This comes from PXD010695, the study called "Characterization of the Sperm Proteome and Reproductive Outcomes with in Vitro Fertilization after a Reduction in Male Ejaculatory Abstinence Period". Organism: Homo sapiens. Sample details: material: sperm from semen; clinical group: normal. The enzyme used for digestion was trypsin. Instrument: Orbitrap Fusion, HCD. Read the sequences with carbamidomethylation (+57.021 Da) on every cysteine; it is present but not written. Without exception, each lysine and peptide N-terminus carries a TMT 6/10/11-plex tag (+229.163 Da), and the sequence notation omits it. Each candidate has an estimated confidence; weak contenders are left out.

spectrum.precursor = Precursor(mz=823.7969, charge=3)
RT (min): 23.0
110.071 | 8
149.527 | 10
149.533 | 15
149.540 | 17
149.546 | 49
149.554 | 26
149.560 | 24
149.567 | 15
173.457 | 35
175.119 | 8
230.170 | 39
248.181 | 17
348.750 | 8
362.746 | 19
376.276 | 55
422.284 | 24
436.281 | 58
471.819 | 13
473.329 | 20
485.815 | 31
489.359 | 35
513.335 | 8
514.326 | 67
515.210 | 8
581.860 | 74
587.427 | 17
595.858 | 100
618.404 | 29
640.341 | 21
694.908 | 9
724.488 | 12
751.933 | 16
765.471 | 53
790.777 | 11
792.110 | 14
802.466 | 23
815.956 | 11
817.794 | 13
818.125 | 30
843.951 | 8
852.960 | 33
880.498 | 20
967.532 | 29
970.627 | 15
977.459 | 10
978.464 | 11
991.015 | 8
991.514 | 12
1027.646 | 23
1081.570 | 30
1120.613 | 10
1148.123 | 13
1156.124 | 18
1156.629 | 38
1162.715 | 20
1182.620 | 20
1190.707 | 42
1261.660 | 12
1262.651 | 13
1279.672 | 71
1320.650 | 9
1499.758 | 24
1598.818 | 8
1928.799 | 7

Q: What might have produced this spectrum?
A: KHFVGYPTNSDFELK
Estimated probability: 0.99
Next best: -

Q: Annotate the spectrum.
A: 110.071 [immonium H] | 230.170 [whole tag] | 362.746 [b2++] | 376.276 [y1] | 436.281 [b3++] | 485.815 [b4++] | 489.359 [y2] | 514.326 [b5++] | 515.210 [int(PTNSD)] | 587.427 [b1] | 595.858 [b6++] | 618.404 [y3] | 640.341 [y9++] | 694.908 [b8++] | 724.488 [b2] | 751.933 [b9++] | 765.471 [y4] | 817.794 [p-H2O+++] | 818.125 [p-NH3+++] | 843.951 [b11-H2O++] | 852.960 [b11++] | 880.498 [y5] | 967.532 [y6] | 970.627 [b4] | 991.015 [b13++] | 991.514 [b13++ isotope] | 1027.646 [b5] | 1081.570 [y7] | 1162.715 [a6] | 1182.620 [y8] | 1190.707 [b6] | 1261.660 [y9-H2O] | 1262.651 [y9-NH3] | 1279.672 [y9] | 1499.758 [y11] | 1598.818 [y12]

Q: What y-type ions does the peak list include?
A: y1, y2, y3, y4, y5, y6, y7, y8, y9, y11 and y12.

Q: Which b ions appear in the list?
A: b1, b2, b3, b4, b5, b6, b8, b9, b11 and b13.

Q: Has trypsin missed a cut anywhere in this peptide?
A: 1, on the C-terminal side of K1.

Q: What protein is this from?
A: Prostaglandin reductase 1 (PTGR1, Q14914), residues 11 to 25.